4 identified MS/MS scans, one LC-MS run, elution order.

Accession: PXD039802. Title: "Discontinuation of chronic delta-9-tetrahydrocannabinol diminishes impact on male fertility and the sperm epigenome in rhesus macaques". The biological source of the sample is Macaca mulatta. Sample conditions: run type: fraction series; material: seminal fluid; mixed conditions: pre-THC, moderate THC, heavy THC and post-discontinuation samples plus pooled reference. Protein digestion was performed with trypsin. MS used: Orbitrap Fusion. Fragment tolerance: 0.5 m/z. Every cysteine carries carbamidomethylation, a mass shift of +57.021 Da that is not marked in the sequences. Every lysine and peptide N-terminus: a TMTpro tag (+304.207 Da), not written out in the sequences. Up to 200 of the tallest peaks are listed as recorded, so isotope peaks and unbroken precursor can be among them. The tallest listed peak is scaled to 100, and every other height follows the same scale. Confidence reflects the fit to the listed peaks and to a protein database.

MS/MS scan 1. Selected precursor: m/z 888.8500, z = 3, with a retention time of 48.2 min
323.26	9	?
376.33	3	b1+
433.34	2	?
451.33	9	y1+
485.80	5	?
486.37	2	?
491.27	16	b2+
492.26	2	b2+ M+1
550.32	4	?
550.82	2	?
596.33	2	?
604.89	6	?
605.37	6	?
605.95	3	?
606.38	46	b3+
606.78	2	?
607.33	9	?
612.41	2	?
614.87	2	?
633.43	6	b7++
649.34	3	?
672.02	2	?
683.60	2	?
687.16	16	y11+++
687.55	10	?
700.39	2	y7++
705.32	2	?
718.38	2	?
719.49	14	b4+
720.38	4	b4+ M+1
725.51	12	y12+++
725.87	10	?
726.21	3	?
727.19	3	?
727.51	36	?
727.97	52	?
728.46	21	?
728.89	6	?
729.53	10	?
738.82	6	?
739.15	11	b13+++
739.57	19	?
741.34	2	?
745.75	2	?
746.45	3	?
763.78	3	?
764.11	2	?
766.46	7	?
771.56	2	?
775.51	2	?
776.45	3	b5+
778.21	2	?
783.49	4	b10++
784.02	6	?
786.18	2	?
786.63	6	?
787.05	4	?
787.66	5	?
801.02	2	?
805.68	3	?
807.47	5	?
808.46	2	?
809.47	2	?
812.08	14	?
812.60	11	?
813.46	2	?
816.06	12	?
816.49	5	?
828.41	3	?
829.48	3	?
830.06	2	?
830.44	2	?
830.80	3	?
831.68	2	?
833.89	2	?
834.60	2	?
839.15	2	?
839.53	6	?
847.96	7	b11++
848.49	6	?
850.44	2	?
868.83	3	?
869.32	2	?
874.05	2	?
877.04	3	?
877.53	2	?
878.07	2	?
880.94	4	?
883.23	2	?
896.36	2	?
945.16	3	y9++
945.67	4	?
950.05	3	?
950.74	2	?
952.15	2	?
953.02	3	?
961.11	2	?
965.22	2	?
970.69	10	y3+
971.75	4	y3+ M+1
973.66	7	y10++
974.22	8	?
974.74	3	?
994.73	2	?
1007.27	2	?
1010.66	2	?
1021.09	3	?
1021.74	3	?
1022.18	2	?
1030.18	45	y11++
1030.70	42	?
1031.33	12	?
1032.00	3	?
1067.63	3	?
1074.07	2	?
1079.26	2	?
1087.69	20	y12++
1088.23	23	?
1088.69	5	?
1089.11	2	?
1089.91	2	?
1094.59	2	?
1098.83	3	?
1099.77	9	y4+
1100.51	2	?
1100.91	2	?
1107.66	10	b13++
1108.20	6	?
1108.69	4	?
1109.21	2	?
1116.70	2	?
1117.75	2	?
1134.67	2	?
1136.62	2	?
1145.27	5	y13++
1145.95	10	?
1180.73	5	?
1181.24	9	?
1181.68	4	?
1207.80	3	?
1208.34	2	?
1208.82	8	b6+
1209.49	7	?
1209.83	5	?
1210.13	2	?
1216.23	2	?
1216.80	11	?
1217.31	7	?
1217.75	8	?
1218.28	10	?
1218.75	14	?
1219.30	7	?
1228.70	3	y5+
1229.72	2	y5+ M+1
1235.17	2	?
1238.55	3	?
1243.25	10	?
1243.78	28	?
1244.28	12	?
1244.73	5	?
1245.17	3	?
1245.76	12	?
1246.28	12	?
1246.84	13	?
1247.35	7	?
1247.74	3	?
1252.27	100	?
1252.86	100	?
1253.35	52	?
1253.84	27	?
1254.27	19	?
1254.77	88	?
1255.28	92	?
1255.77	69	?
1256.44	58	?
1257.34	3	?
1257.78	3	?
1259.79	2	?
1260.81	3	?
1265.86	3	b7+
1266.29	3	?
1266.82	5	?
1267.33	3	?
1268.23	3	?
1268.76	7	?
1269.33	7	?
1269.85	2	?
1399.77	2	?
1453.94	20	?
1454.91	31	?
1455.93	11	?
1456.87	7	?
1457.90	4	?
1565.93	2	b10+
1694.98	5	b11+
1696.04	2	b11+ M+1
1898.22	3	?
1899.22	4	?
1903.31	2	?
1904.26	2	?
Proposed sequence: ADDLGKGGNEESKK
Match probability: 90%
Chemical formula: C90[13C]28H198N22[15N]8O37; Share of listed intensity explained: 16%

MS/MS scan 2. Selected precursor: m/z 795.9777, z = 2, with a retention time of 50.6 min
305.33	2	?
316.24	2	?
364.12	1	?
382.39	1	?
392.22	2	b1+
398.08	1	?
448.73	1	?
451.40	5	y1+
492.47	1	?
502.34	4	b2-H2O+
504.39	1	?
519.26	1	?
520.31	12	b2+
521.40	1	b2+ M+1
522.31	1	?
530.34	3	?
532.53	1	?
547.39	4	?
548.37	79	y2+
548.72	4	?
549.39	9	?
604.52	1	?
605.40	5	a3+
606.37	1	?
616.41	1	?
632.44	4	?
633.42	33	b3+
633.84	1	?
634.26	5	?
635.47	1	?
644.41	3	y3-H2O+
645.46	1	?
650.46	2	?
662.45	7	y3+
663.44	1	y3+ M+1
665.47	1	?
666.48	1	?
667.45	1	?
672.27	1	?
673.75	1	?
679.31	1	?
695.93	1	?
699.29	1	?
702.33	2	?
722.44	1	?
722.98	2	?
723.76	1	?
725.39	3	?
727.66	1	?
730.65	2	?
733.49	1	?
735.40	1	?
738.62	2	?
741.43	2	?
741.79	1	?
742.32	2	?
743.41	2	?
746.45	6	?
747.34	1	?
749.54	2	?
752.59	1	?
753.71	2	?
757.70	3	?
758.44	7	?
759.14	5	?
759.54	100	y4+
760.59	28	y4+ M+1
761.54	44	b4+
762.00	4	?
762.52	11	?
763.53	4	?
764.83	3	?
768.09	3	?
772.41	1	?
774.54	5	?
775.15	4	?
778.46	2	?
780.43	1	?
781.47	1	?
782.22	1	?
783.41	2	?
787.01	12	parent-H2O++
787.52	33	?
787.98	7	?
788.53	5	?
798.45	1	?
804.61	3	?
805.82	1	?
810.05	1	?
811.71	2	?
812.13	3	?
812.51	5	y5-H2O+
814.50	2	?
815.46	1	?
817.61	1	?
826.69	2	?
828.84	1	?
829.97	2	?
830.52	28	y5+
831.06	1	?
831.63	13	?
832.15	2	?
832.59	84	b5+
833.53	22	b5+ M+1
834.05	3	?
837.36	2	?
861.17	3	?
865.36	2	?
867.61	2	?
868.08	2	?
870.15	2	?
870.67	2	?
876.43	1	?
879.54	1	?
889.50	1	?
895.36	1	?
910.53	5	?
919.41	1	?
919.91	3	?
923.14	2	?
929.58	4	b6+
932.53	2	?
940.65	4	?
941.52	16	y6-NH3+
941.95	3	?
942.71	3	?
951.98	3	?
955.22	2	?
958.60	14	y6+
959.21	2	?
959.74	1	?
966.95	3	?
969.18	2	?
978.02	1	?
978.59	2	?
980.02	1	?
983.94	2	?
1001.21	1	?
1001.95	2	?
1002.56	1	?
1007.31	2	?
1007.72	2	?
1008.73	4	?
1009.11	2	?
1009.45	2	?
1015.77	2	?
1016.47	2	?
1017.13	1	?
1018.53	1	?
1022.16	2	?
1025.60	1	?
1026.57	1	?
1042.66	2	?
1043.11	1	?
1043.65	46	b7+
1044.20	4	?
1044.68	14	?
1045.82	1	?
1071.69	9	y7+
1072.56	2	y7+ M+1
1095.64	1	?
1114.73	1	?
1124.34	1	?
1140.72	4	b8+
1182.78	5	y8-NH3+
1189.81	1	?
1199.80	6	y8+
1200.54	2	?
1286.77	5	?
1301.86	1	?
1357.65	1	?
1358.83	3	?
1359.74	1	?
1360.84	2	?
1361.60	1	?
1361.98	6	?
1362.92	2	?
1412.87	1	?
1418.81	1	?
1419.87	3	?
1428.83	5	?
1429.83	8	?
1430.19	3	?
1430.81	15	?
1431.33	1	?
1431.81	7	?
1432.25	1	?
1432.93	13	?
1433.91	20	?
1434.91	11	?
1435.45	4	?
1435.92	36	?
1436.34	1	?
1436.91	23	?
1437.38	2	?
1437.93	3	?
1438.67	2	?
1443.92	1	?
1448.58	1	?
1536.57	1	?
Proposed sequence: SQIQAPNPK
Match probability: 99%
Chemical formula: C58[13C]14H121N15[15N]4O20; Share of listed intensity explained: 52%

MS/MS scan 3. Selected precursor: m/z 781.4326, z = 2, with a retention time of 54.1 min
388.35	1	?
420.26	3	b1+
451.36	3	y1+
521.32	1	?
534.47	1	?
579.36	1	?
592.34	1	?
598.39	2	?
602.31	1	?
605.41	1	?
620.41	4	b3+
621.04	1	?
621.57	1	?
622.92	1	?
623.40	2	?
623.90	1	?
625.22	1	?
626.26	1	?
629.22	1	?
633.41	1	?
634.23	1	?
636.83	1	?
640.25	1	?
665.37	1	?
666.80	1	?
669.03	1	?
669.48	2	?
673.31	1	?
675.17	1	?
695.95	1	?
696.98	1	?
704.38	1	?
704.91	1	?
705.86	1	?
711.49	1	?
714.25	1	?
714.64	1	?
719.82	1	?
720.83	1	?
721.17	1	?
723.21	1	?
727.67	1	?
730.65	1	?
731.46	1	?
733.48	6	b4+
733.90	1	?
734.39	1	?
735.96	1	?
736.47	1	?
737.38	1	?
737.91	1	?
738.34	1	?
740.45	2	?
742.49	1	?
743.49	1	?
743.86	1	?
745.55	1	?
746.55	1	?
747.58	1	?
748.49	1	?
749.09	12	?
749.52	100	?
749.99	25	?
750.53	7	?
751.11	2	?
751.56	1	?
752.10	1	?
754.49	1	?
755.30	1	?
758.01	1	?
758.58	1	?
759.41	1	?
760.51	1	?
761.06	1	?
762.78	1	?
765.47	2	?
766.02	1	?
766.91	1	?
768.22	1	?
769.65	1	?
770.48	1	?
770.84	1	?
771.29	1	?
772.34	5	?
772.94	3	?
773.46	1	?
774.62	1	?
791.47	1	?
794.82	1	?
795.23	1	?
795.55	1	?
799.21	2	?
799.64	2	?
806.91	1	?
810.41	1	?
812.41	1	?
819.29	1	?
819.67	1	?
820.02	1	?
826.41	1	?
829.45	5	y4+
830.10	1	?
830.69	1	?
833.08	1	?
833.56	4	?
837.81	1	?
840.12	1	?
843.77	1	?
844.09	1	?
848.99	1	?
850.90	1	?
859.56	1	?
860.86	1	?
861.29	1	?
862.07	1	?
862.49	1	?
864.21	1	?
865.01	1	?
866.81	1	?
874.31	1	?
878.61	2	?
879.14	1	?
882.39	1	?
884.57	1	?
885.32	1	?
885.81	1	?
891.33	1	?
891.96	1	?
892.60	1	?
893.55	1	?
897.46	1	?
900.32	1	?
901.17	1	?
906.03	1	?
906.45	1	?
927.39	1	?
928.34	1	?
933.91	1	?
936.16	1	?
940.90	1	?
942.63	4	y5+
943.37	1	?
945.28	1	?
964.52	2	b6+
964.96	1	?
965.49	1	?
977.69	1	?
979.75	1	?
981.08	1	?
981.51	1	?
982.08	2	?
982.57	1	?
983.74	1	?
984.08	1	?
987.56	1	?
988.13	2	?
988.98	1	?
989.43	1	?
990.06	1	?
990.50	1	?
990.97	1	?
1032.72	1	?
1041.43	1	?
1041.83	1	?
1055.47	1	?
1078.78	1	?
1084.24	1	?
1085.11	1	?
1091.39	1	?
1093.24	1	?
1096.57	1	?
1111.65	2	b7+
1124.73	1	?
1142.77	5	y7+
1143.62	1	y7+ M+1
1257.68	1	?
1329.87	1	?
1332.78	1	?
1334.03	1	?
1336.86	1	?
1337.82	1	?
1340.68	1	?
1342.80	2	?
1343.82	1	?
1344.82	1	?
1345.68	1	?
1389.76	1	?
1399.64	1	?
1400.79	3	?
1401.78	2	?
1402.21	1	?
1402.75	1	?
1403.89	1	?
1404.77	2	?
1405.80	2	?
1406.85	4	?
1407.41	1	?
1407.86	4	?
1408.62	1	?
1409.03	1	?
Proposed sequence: DTVICAM[Oxidation]K
Match probability: 90%
Chemical formula: C54[13C]14H118N12[15N]4O20S2; Share of listed intensity explained: 11%

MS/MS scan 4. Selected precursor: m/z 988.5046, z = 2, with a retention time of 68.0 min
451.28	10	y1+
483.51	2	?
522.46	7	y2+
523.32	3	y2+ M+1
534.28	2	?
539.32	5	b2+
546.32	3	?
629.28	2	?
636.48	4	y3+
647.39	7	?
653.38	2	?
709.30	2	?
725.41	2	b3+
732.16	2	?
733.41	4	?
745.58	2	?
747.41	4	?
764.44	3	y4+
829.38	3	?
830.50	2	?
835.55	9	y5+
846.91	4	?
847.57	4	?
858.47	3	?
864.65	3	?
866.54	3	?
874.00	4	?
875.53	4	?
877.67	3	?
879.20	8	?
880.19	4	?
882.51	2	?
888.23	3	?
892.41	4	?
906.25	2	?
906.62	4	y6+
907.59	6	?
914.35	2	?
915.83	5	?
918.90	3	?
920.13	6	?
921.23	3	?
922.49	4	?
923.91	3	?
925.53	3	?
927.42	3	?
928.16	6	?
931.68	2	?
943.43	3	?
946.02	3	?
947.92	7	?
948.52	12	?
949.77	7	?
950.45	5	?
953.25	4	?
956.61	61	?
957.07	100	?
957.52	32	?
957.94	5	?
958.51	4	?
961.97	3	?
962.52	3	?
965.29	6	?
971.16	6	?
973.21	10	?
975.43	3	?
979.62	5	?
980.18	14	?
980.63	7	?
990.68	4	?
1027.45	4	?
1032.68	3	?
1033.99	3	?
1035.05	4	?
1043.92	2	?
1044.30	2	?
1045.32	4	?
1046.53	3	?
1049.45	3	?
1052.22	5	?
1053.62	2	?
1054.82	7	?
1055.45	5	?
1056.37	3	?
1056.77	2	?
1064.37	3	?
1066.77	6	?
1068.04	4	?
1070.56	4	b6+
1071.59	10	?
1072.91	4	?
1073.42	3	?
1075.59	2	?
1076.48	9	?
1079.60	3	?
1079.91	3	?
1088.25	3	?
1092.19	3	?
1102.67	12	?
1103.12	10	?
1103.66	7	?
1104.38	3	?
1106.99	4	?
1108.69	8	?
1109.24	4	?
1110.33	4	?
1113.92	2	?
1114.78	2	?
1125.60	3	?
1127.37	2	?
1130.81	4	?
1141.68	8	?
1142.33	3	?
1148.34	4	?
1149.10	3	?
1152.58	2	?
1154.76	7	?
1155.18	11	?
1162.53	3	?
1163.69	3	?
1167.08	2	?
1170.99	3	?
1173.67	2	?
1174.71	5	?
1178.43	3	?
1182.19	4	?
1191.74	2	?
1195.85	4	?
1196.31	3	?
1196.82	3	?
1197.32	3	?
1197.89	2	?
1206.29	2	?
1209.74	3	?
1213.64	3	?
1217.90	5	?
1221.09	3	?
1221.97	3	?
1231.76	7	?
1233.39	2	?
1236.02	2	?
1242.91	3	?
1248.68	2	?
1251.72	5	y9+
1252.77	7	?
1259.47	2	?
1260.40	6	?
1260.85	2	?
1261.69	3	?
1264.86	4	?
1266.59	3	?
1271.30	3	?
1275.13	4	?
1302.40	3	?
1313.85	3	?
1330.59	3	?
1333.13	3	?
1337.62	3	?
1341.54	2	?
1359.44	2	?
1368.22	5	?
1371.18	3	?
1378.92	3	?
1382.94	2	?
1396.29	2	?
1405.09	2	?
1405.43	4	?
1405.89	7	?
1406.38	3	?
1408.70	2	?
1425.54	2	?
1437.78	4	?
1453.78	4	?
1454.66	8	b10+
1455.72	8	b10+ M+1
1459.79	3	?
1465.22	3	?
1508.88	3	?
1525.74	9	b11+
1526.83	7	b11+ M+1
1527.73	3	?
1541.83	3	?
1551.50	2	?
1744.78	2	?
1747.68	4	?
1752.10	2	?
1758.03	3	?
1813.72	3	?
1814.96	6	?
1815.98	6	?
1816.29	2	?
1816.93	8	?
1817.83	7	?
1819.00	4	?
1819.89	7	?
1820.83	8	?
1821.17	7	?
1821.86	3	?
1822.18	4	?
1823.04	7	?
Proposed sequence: M[Oxidation]SWSEEAAQNAK
Match probability: 90%
Chemical formula: C72[13C]14H136N18[15N]4O28S; Share of listed intensity explained: 9%